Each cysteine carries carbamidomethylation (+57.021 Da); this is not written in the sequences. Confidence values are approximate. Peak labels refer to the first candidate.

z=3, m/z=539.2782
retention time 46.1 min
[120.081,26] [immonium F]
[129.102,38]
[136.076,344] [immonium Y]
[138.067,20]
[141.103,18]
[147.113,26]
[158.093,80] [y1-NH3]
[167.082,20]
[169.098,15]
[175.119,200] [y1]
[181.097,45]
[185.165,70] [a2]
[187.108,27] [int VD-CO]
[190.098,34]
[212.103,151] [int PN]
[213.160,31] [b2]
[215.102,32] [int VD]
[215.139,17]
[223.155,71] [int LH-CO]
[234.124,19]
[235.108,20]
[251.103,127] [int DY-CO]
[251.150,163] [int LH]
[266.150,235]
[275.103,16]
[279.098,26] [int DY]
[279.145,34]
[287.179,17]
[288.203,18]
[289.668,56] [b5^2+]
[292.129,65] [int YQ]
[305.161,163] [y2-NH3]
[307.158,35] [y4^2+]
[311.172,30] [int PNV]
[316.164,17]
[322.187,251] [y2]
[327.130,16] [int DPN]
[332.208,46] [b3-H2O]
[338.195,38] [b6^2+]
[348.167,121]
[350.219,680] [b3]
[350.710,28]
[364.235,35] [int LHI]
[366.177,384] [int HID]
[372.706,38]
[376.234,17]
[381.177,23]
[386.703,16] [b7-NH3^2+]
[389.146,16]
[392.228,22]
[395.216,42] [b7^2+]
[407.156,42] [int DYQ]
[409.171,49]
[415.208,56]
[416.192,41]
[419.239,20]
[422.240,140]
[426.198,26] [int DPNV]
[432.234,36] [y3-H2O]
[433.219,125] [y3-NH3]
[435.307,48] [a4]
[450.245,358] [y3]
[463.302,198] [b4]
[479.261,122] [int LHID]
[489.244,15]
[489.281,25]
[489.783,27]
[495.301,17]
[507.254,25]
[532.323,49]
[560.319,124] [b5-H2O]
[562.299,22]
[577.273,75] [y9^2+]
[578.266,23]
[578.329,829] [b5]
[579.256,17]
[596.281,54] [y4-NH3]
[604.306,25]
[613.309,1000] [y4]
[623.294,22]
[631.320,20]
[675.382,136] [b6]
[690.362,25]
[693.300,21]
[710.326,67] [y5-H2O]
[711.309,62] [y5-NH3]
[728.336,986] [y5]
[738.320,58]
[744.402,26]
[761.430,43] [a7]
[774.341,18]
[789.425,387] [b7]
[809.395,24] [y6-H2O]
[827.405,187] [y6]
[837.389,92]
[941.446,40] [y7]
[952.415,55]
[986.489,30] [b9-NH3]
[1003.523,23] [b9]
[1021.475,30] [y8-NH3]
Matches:
#1 VLHIDPNVDYQFR, 99%
Modified residues: none
Theoretical neutral mass: 1614.8154 Da
Precursor mass error: -1.7 ppm
Protein: Cytokine receptor-like factor 3 (CRLF3, Q8IUI8)
Protein positions: 236-248
Neutral mass: 1614.813 Da

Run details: Sample organism: Homo sapiens. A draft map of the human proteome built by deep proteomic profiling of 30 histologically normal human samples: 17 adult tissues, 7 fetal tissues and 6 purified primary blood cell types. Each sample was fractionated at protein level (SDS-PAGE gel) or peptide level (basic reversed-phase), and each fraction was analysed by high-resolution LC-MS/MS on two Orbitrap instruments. Conditions of this sample: clinical group: histologically normal; time: adult; material: monocytes; extract: basic reversed-phase peptide fractionation; method: basic reversed-phase fractionation, LTQ Orbitrap Elite; fraction: 23. Tandem mass spectra were obtained by HCD.